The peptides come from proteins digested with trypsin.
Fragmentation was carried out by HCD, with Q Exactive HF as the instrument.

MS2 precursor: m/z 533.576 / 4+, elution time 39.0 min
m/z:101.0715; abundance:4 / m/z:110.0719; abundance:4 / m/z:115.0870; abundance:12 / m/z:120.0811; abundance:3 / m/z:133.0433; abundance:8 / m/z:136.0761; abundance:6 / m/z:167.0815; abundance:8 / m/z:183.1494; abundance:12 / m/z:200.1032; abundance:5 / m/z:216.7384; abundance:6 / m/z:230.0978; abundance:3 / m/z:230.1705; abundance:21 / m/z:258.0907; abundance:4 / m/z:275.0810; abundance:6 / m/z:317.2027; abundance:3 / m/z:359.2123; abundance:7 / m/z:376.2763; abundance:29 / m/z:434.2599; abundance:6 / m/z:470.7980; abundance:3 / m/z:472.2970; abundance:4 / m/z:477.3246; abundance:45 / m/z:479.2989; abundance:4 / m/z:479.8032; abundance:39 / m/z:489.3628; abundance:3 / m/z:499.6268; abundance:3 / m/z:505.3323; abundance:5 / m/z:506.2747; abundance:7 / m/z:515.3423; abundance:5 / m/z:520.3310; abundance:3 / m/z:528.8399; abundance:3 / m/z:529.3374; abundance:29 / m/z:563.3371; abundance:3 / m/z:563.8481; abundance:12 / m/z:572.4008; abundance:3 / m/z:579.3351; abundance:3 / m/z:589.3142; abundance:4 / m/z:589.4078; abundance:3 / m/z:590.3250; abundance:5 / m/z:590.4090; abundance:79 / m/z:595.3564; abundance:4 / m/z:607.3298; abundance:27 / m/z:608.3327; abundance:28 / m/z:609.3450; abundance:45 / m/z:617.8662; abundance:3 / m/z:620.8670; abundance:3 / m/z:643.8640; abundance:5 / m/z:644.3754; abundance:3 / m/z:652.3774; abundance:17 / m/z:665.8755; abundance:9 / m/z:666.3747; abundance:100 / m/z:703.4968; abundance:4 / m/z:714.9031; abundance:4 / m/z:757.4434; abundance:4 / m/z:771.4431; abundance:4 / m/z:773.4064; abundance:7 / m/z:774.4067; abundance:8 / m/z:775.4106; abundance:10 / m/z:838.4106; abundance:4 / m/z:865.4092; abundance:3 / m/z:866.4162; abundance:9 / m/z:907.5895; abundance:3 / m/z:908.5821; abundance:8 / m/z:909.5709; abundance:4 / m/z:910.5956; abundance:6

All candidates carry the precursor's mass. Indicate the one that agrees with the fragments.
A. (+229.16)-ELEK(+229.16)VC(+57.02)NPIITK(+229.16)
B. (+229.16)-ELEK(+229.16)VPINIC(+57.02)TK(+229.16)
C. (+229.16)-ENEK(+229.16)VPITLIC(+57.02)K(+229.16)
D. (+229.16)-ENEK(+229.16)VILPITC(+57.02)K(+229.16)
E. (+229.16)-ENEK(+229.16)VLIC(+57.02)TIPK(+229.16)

A, (+229.16)-ELEK(+229.16)VC(+57.02)NPIITK(+229.16). The b and y ion matches total 11 for A, 6 for B, 2 for C, 2 for D and 2 for E.

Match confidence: 99%
Identified fragments: 133.0433 -> imm(C(cam)) | 230.1705 -> whole tag | 275.0810 -> C(+57.02)N internal | 359.2123 -> b1 | 376.2763 -> y1 | 470.7980 -> b4-H2O++ | 472.2970 -> b2 | 477.3246 -> y2 | 479.8032 -> b4++ | 520.3310 -> b5-H2O++ | 529.3374 -> b5++ | 572.4008 -> y3-H2O | 590.4090 -> y3 | 666.3747 -> b7++ | 703.4968 -> y4 | 714.9031 -> b8++ | 771.4431 -> b9++